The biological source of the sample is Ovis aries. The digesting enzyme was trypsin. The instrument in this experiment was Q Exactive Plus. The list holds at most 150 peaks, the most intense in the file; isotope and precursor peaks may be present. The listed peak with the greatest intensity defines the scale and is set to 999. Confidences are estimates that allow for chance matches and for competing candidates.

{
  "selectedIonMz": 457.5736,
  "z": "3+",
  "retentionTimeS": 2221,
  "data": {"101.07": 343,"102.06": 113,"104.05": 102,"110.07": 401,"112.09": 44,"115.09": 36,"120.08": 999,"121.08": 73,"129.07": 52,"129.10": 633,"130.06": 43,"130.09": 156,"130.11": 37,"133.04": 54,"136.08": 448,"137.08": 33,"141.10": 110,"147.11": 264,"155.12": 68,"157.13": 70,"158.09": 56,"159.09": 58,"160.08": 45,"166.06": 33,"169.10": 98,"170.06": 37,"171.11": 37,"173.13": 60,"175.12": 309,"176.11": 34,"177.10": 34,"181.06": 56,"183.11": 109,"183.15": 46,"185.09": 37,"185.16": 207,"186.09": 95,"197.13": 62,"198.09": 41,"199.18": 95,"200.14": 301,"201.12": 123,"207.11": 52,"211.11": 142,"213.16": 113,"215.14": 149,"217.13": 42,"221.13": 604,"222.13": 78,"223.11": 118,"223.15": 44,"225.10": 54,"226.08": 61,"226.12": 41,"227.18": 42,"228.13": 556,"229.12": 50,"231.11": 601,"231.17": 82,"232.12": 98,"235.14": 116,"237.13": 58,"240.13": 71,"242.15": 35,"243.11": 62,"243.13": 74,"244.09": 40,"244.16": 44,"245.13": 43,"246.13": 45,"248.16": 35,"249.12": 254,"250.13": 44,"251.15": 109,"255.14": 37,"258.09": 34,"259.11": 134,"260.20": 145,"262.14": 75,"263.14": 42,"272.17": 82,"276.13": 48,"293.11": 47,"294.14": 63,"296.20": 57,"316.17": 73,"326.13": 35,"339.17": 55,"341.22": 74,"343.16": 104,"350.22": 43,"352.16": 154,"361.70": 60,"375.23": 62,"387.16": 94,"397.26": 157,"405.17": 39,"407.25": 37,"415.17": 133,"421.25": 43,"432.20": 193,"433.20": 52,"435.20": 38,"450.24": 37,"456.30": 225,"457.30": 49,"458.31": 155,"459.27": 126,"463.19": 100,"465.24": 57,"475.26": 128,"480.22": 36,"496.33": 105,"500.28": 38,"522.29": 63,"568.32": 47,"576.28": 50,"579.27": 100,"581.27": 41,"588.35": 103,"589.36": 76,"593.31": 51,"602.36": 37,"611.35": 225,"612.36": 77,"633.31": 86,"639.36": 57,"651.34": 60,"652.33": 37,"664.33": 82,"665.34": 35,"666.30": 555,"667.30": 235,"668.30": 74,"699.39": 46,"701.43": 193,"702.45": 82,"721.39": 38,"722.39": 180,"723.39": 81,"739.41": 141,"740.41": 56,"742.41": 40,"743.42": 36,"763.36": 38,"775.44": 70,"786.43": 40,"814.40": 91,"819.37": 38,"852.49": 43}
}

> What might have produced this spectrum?
EFQNLQDVHLK
Probability: 99%

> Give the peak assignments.
imm(F) 120.08 | y1-H2O+ 129.10 | imm(H) 110.07 | imm(Q) 101.07 | y1+ 147.11 | a2+ 249.12 | y5+ 611.35 | y6-NH3+ 722.39 | y3+ 397.26 | y1-NH3+ 130.09 | internal-DVH 352.16 | y2+ 260.20 | y6+ 739.41 | b2-H2O+ 259.11 | y8-NH3++ 475.26 | a1+ 102.06 | y4+ 496.33 | internal-QDV 343.16 | b3-H2O+ 387.16 | y6-NH3+ M+1 723.39 | y5+ M+1 612.36 | imm(F) M+1 121.08 | y6-NH3++ 361.70 | internal-DVHL 465.24 | y6+ M+1 740.41 | a2+ M+1 250.13 | y7+ 852.49 | internal-VHL 350.22 | b3+ 405.17 | y6-H2O+ 721.39 | y1-H2O+ M+1 130.11 | internal-QDVH 480.22